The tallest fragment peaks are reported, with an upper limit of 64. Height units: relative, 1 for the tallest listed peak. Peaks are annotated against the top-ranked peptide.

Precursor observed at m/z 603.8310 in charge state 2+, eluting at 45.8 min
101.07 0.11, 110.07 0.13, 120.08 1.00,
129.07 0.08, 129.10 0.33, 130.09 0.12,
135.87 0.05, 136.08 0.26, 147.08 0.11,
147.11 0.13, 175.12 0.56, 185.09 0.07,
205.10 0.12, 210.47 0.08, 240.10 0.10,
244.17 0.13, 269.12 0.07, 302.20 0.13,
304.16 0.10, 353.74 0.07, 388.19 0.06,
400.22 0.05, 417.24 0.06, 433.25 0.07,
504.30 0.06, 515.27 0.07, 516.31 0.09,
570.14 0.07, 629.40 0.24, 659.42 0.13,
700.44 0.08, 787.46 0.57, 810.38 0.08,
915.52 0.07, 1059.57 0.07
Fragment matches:
  120.08 F immonium
  787.46 y7
  175.12 y1
  629.40 y5
  205.10 b2
  101.07 Q immonium
  304.16 y2
  516.31 y4
  700.44 y6
  915.52 y8
  1059.57 y10
  417.24 y3
  400.22 y3-NH3
Sequence: FGSQSALVLER, probable
Modifications: none | Molecular formula: C53H87N15O17 | Mass error: +5.8 ppm | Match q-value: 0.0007 | Source protein: Protein kinase domain-containing protein (PHATRDRAFT_45008, B7FV98)

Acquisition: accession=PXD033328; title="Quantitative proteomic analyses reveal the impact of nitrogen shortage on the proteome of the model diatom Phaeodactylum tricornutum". The sample analysed here came from Phaeodactylum tricornutum. The sample: strain: Pt1 CCMP2561; material: cells; time: 7 days. The proteins were cleaved with trypsin. Mass spectrometer Q Exactive HF, fragmentation HCD.